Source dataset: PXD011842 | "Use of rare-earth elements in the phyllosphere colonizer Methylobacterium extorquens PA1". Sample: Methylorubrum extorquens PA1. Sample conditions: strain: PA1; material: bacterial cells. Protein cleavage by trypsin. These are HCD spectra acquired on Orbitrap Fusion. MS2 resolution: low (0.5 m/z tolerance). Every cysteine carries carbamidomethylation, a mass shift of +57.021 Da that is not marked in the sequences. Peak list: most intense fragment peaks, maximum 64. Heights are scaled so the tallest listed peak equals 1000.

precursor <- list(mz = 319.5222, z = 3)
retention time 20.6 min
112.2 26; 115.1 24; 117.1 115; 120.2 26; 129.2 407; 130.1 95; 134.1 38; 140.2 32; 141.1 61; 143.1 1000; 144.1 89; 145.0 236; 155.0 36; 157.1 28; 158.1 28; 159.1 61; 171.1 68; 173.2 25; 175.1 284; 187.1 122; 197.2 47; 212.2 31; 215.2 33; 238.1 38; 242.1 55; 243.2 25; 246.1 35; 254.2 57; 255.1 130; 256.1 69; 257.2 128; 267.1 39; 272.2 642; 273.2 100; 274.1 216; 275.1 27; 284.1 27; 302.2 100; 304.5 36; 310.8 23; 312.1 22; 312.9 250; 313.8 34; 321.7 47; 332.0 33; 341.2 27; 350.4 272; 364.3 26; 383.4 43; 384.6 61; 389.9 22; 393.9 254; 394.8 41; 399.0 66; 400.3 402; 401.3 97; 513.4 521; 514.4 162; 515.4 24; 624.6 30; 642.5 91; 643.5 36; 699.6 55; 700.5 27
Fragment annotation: 175.1 (y1 +R); 272.2 (y2 +P); 400.3 (y3 +K); 513.4 (y4 +L); 257.2 (y4 2+); 642.5 (y5 +E); 321.7 (y5 2+); 350.4 (y6 2+ +G); 393.9 (y7 2+ +S); 171.1 (b2 +GL); 254.2 (y2-H2O); 255.1 (y2-NH3); 143.1 (a2); 401.3 (y3 isotope); 514.4 (y4 isotope); 643.5 (y5 isotope)
Best hit: GLSGELKPR
P(correct): 99%
Lower-ranked matches: none
Mods: none | Elemental formula: C41H73N13O13 | Monoisotopic mass: 955.5451 Da | Intensity explained: 57% | Bonds covered: 7 of 8 | Observed mass: 955.545 Da